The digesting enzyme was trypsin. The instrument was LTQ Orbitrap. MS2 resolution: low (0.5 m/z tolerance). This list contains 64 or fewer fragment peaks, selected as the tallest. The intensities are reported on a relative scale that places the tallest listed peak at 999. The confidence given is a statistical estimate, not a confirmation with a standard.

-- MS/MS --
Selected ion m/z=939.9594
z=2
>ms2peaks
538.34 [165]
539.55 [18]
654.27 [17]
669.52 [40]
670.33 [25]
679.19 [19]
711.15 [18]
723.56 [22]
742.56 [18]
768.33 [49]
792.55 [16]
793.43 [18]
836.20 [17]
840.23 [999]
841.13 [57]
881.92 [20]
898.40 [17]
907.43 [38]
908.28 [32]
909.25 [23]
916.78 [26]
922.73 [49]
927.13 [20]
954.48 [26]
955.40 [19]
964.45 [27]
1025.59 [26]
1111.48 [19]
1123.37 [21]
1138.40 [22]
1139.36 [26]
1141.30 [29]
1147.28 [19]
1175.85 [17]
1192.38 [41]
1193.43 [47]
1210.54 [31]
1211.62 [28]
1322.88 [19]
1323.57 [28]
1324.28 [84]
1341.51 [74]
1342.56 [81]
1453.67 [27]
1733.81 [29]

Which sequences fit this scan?
SIPQWELAGEVMPYMK
P(correct): 0.99

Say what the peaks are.
538.34  y4
669.52  y5
768.33  y6
840.23  y14²⁺
907.43  b8-H2O
964.45  b9-H2O
1025.59  y9
1111.48  b10
1138.40  y10
1210.54  b11
1211.62  b11 13C
1323.57  b12-H2O
1341.51  b12
1453.67  y12

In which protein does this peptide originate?
Uncharacterized protein (OsJ_29312, B9G3I1), residues 1028 to 1043.

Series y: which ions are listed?
y4, y5, y6, y9, y10, y12 and y14.

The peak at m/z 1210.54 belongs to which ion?
Peak at m/z 1210.54, assigned b11: the first 11 residues (SIPQWELAGEV), charge 1+.